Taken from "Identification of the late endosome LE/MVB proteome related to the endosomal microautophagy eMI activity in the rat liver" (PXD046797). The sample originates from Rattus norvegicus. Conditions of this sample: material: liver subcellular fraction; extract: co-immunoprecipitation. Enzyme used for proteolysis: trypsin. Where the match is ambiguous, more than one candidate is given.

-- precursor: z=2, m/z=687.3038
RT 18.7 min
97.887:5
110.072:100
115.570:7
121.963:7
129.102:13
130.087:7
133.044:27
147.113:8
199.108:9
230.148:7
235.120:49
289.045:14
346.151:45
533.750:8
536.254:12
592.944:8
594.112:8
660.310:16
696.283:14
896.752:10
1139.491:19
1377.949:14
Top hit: HPESNLC[+57.0215]C[+57.0215]QTK
ID confidence: high
Calculated monoisotopic mass: 1372.5864 Da | Mass error: +4.9 ppm | Matched intensity: 78% | Bond coverage: 4 of 10
Matched peaks: 147.113 is y1; 536.254 is y4; 696.283 is y5; 1139.491 is y9; 235.120 is b2; 129.102 is y1-18; 130.087 is y1-17; 230.148 is y2-18; 346.151 is b3-18; 660.310 is b6-18; 110.072 is imm H; 133.044 is imm C(cam)